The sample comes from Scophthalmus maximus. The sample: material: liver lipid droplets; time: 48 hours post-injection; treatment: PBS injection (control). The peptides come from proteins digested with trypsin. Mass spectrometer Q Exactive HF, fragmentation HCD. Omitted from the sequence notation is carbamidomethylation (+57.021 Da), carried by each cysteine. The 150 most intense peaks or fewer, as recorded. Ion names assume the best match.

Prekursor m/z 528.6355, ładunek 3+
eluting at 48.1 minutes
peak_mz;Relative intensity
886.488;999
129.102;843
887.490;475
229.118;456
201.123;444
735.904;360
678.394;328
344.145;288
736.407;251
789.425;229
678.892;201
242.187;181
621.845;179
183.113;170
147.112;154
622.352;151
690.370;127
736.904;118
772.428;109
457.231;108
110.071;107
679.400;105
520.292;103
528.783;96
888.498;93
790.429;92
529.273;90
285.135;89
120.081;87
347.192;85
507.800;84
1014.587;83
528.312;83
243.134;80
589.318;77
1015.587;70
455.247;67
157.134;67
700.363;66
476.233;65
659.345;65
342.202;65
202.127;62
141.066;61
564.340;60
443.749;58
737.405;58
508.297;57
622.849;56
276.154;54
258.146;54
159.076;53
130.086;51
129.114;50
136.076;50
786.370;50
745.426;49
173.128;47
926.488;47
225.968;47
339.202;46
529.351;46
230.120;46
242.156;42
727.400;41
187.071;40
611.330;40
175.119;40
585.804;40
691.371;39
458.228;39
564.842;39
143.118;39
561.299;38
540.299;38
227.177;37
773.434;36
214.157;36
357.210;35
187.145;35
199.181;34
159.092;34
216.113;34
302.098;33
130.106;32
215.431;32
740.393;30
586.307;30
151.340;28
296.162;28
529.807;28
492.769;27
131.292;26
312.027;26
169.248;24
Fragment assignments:
  147.112 y1
  276.154 y2
  347.192 y3
  476.233 y4
  589.318 y5
  690.370 y6
  789.425 y7
  886.488 y8
  443.749 y8^2
  1014.587 y9
  507.800 y9^2
  564.340 y10^2
  621.845 y11^2
  678.394 y12^2
  735.904 y13^2
  229.118 b2
  342.202 b3
  457.231 b4
  129.102 y1-H2O
  130.086 y1-NH3
  258.146 y2-H2O
  458.228 y4-H2O
  727.400 y13-NH3^2
  201.123 a2
  242.187 int LK
  243.134 int LE
  344.145 int DID
  357.210 int DLK
  540.299 int PVTLE
  130.106 y1-H2O iso1
  202.127 a2 iso1
  230.120 b2 iso1
  508.297 y9^2 iso1
  564.842 y10^2 iso1
  622.352 y11^2 iso1
  622.849 y11^2 iso2
  678.892 y12^2 iso1
  679.400 y12^2 iso2
  691.371 y6 iso1
  736.407 y13^2 iso1
  736.904 y13^2 iso2
  737.405 y13^2 iso3
  790.429 y7 iso1
  887.490 y8 iso1
  888.498 y8 iso2
  1015.587 y9 iso1
Best match: LDIDLKPVTLEAEK (confidence 99%)
Modifications: none
Elemental formula: C71H122N16O24
Monoisotopic mass: 1582.8818 Da
Bonds covered: 13 of 13
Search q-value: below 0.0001
Organism: Scophthalmus maximus
Neutral mass: 1582.885 Da
Residues the ladder does not order: none